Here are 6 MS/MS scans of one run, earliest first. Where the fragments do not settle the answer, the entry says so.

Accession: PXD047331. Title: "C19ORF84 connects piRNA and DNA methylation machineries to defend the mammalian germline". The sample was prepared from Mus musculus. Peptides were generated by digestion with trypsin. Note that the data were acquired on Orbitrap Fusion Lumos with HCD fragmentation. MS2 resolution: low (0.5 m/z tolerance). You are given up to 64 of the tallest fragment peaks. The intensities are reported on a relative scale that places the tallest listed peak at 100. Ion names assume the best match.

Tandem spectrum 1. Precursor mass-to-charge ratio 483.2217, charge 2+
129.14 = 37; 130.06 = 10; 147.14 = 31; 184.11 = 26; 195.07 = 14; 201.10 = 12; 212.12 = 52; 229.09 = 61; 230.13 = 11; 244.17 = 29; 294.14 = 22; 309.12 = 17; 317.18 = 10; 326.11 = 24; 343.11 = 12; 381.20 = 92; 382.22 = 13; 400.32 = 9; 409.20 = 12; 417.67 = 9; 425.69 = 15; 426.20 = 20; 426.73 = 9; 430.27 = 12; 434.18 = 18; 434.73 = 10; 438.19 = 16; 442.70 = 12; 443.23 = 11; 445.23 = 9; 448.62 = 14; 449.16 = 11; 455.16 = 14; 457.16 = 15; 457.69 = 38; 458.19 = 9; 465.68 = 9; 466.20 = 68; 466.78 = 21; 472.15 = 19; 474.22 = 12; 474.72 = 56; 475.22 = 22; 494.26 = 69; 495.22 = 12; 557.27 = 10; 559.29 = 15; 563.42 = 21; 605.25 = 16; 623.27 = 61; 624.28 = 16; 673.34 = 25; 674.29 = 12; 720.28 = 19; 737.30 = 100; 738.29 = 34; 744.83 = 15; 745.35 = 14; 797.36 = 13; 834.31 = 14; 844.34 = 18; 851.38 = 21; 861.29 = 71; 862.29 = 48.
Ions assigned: {"129.14": "y1-H2O", "147.14": "y1", "201.10": "a2", "212.12": "b2-NH3", "229.09": "b2", "294.14": "y2", "326.11": "b3-NH3", "343.11": "b3", "381.20": "y3", "382.22": "y3+i", "426.20": "y7^2", "455.16": "b4-NH3", "472.15": "b4", "474.22": "p-H2O^2", "494.26": "y4", "495.22": "y4+i", "605.25": "y5-H2O", "623.27": "y5", "624.28": "y5+i", "720.28": "y6-NH3", "737.30": "y6", "738.29": "y6+i", "834.31": "y7-NH3", "851.38": "y7"}
Ranked matches:
1) NNNELSM[Oxidation]K - 0.99
Intensity explained: 50%; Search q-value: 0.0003

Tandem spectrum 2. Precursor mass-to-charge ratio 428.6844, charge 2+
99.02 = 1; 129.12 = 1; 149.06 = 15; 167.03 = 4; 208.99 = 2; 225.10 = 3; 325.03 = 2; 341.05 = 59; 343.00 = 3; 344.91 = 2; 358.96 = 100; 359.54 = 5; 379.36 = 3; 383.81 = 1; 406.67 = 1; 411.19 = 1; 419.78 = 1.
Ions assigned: {"341.05": "b4-H2O", "358.96": "b4"}
Ranked matches:
1) TAEGC[Carbamidomethyl]YR - 0.45

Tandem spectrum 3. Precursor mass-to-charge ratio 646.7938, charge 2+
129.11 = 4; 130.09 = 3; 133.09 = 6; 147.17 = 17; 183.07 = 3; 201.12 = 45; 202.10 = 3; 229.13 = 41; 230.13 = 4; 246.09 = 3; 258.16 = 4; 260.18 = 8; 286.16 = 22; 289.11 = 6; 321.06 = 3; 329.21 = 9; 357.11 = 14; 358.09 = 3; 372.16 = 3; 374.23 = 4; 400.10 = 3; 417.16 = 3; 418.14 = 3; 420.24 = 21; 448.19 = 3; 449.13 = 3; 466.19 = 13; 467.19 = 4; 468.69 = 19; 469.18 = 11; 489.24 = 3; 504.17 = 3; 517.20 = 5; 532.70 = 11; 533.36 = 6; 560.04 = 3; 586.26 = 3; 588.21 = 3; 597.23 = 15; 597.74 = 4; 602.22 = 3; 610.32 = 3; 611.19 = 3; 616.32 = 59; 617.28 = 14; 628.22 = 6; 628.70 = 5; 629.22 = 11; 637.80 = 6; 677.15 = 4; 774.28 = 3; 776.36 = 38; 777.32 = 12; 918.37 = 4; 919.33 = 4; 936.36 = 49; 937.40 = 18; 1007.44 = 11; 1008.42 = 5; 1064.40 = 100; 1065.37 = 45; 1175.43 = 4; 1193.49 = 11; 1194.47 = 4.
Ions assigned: {"129.11": "y1-H2O", "147.17": "y1", "201.12": "a2", "229.13": "b2", "258.16": "a3", "260.18": "y2", "286.16": "b3", "329.21": "a4", "357.11": "b4", "358.09": "b4+i", "420.24": "y3", "468.69": "y7^2", "489.24": "a5", "504.17": "y8^2", "517.20": "b5", "532.70": "y9^2", "597.23": "y10^2", "616.32": "y5", "617.28": "y5+i", "637.80": "p-H2O^2", "677.15": "b6", "774.28": "b7", "776.36": "y6", "777.32": "y6+i", "918.37": "y7-H2O", "936.36": "y7", "937.40": "y7+i", "1007.44": "y8", "1008.42": "y8+i", "1064.40": "y9", "1065.37": "y9+i", "1175.43": "y10-H2O", "1193.49": "y10", "1194.47": "y10+i"}
Ranked matches:
1) VEGAC[Carbamidomethyl]C[Carbamidomethyl]PVC[Carbamidomethyl]LK - 0.99
Intensity explained: 83%; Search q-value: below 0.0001

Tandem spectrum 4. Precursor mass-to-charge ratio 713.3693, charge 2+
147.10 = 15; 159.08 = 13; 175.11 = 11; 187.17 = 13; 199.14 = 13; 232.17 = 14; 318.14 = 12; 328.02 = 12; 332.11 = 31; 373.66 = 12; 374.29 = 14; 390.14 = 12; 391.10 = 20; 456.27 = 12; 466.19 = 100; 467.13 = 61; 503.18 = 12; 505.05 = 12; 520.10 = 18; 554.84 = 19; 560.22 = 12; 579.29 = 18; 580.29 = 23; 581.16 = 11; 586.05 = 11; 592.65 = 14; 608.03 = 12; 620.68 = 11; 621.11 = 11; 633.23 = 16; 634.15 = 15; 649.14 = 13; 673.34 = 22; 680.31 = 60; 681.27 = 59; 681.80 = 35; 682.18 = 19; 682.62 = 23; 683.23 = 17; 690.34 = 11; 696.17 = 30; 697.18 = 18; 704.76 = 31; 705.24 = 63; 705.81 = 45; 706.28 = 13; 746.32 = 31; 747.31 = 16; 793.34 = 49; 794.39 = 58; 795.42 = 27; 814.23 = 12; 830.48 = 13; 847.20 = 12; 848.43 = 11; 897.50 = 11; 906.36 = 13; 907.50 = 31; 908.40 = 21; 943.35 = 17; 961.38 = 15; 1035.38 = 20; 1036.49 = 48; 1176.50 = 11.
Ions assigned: {"175.11": "y1", "232.17": "y2", "391.10": "b3", "466.19": "y4", "520.10": "b4", "579.29": "y5", "633.23": "b5", "680.31": "y6", "704.76": "p-H2O^2", "705.24": "p-NH3^2", "746.32": "b6", "747.31": "b6+i", "793.34": "y7", "847.20": "b7", "906.36": "y8", "1035.38": "y9", "1176.50": "b10-H2O"}
Ranked matches:
1) WGM[Oxidation]ELLTLPHGR - 0.99
Intensity explained: 35%; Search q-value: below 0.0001

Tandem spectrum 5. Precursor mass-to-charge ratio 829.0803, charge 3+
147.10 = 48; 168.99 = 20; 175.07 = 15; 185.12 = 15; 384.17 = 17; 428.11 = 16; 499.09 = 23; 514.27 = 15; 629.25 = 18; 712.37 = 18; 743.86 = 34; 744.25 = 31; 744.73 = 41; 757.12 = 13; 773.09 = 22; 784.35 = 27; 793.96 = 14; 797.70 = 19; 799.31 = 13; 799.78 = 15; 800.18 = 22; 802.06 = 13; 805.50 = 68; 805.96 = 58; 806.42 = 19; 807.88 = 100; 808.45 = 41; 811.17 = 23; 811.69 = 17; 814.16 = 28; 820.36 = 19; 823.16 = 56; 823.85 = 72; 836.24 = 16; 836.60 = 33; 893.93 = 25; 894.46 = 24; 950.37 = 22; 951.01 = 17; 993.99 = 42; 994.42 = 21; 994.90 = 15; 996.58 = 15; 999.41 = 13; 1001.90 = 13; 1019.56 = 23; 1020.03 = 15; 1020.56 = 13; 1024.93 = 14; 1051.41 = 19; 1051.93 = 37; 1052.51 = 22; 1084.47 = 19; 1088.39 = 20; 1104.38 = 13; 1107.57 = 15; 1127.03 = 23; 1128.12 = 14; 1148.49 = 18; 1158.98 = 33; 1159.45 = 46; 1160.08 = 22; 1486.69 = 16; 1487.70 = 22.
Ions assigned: {"168.99": "b2", "175.07": "y1", "384.17": "b4 or y3-NH3", "499.09": "b5", "514.27": "y4", "629.25": "y5", "743.86": "y12^2", "744.25": "y6", "773.09": "y20^3", "797.70": "b15^2", "805.50": "y21^3", "807.88": "y13^2", "814.16": "b8", "823.16": "p-H2O^3", "836.60": "y14^2", "893.93": "y15^2", "950.37": "y16^2", "993.99": "y17^2", "999.41": "b10", "1019.56": "y8", "1051.93": "y18^2", "1148.49": "y9", "1159.45": "y20^2", "1486.69": "y12"}
Ranked matches:
1) APSQDSLDGKPLQEQM[Oxidation]DDLLLR - 0.99
Intensity explained: 45%; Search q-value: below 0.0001

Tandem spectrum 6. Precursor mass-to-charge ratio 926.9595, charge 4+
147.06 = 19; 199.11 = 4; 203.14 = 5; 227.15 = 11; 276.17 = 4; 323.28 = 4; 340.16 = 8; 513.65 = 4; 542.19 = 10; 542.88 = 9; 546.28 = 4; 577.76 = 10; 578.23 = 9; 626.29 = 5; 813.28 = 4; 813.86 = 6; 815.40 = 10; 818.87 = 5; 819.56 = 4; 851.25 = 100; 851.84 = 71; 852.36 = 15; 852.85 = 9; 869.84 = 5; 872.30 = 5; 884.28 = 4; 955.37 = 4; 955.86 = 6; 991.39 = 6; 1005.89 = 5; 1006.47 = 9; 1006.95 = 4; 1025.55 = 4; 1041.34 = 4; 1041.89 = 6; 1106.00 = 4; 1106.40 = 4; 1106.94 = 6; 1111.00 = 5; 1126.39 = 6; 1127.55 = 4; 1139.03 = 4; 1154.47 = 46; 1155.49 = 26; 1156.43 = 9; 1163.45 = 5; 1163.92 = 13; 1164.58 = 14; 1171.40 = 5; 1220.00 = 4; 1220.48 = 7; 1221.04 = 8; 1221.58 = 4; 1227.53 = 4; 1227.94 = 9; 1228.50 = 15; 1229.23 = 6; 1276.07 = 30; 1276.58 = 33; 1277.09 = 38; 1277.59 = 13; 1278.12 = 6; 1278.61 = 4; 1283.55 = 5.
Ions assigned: {"203.14": "y3^2", "276.17": "y2", "542.19": "b11^2", "546.28": "b4", "577.76": "b12^2", "815.40": "b7", "851.25": "y23^3", "872.30": "b8", "1154.47": "b12", "1155.49": "b12+i", "1227.94": "y22^2", "1276.58": "y23^2", "1283.55": "y10"}
Ranked matches:
1) YRPEPGDGPGGAPPSAEAFLLVATAYETLKDEETR - 0.90
Intensity explained: 37%; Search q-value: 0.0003